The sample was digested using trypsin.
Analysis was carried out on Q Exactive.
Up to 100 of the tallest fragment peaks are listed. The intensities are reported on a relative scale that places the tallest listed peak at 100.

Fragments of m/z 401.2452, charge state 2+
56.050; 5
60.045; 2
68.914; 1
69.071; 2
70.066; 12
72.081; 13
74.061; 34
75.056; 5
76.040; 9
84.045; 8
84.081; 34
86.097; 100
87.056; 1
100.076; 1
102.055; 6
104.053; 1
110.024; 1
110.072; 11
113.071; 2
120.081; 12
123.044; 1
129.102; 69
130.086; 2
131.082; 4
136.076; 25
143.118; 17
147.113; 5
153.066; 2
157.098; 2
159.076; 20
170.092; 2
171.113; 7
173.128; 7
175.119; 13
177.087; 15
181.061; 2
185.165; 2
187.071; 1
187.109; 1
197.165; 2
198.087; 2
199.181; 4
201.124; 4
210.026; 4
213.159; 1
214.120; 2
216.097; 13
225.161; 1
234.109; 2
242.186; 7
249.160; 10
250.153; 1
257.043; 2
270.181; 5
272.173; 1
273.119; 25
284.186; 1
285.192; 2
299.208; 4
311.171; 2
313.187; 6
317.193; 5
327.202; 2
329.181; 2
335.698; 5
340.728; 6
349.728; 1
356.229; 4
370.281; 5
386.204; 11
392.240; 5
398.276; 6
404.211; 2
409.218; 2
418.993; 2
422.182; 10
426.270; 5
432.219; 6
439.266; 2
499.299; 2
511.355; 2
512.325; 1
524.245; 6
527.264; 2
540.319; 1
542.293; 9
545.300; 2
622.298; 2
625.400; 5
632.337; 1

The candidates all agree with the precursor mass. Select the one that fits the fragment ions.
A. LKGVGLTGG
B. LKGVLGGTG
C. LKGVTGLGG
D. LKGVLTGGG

The answer is B, LKGVLGGTG.

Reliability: high, 99%
Ions assigned:
imm(V) 72.081
imm(T) 74.061
y1 76.040
imm(K-NH3) 84.081
imm(L/I) 86.097
y2-H2O 159.076
y2 177.087
y3-H2O 216.097
b2-NH3 225.161
y3 234.109
b2 242.186
GVL internal 270.181
y4-H2O 273.119
KGV internal 285.192
b3 299.208
GVLG internal 327.202
LGGT internal 329.181
y8-H2O++ 335.698
a4 370.281
y5-H2O 386.204
precursor-H2O++ 392.240
b4 398.276
y5 404.211
b5 511.355
y7-H2O 542.293
b7 625.400